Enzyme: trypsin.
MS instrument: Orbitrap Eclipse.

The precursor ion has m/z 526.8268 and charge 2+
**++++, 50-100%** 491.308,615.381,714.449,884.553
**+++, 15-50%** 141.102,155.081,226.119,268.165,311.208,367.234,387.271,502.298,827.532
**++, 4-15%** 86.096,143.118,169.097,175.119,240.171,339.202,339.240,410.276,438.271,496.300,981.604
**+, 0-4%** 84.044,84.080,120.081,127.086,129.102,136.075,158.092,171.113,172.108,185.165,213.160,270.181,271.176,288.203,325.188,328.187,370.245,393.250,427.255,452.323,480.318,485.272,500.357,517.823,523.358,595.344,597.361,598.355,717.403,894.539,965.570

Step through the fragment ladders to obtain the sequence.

The precursor at m/z 526.8268, charge 2+, has a neutral mass of 1051.639 Da.

y series (read from the C-terminus; start 19.018, water plus a proton):
y1 175.119: +156.101 = R
y2 288.203: +113.084 = L/I
y3 387.271: +99.068 = V
y4 502.298: +115.027 = D
y5 615.381: +113.083 = L/I
y6 714.449: +99.068 = V
y7 827.532: +113.083 = L/I
y8 884.553: +57.021 = G
y9 981.604: +97.051 = P
The whole peptide (MH+) lies 71.04 above the last y ion, matching A

b series, read from the N-terminus, starting from a proton (1.007):
b2 169.097: +168.090 = a mass that would fit A + P
b3 226.119: +57.022 = G
b4 339.202: +113.083 = L/I
b5 438.271: +99.069 = V

This spectrum was matched to APGLVIDVLR, which has a computed mass of 1051.639 Da. Caveat: nothing in these steps tells L from I.

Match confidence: almost certain
Peak labels: 175.119 -> y1, 288.203 -> y2, 387.271 -> y3, 502.298 -> y4, 615.381 -> y5, 714.449 -> y6, 827.532 -> y7, 884.553 -> y8, 981.604 -> y9, 491.308 -> y9++, 169.097 -> b2, 226.119 -> b3, 339.202 -> b4, 438.271 -> b5, 158.092 -> y1-NH3, 271.176 -> y2-NH3, 370.245 -> y3-NH3, 485.272 -> y4-NH3, 598.355 -> y5-NH3, 141.102 -> a2, 311.208 -> a4, 410.276 -> a5, 517.823 -> parent-H2O++, 127.086 -> internal PG-CO, 143.118 -> internal GL-CO, 155.081 -> internal PG, 171.113 -> internal GL, 185.165 -> internal LV-CO, 213.160 -> internal LV, 268.165 -> internal PGL, 270.181 -> internal GLV, 328.187 -> internal VID, 367.234 -> internal PGLV, 427.255 -> internal VIDV, 480.318 -> internal PGLVI, 595.344 -> internal PGLVID, 86.096 -> imm L/I